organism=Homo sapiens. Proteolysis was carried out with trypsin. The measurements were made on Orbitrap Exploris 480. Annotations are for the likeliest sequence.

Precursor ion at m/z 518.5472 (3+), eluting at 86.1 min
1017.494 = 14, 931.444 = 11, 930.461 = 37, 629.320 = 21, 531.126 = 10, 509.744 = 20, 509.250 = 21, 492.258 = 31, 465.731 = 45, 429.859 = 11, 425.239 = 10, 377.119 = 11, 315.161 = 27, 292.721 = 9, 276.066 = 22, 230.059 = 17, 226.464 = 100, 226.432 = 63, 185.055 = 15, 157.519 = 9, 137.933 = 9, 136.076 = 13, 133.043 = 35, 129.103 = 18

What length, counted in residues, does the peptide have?
Residues: 13.

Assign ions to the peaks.
133.043 a1 | 136.076 immonium Y | 276.066 b2 | 315.161 y5++ | 377.119 b3 | 465.731 y8++ | 492.258 y4 | 509.250 y9++ | 629.320 y5 | 930.461 y8 | 1017.494 y9

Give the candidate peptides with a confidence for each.
C[Carbamidomethyl]DTC[Carbamidomethyl]SPGFHGYPR (99%)

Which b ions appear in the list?
b2 and b3.